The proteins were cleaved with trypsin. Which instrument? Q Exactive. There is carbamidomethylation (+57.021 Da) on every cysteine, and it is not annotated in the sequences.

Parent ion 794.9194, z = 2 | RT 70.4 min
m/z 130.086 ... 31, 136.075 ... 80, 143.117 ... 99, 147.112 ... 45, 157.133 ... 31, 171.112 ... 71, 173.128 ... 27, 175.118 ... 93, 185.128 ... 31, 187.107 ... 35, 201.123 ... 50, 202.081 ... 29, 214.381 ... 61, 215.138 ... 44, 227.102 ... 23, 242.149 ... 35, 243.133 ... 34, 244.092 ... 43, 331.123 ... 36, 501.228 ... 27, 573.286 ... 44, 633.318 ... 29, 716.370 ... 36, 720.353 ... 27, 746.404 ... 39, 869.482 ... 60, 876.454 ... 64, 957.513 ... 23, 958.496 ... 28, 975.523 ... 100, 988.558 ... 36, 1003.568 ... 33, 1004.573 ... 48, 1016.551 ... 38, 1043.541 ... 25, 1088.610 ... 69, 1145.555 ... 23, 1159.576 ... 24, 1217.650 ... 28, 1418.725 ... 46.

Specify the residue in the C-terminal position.
Leucine or isoleucine, symbol L/I.

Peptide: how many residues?
The peptide has 14 residues.

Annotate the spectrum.
573.286 is y_5 | 720.353 is y_6 | 876.454 is y_7 | 975.523 is y_8 | 1088.610 is y_9 | 1217.650 is y_10 | 1418.725 is y_12 | 171.112 is b_2 | 501.228 is b_5 | 869.482 is b_8 | 1016.551 is b_9 | 242.149 is y_2-H2O | 243.133 is y_2-NH3 | 957.513 is y_8-H2O | 958.496 is y_8-NH3 | 143.117 is a_2 | 988.558 is a_9 | 187.107 is internal-VS | 202.081 is internal-SN | 244.092 is internal-NE | 331.123 is internal-SNE

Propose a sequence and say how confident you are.
AVSNEIVRFPTDQL
Match confidence: 0.99
Competing matches: none

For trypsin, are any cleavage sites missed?
The chain stayed uncut after R8, which makes 1.

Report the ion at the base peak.
The ion y_8 accounts for m/z 975.523: the last 8 residues (VRFPTDQL), charge 1+.

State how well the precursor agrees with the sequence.
The computed m/z is 794.9201; the error is therefore -0.9 ppm.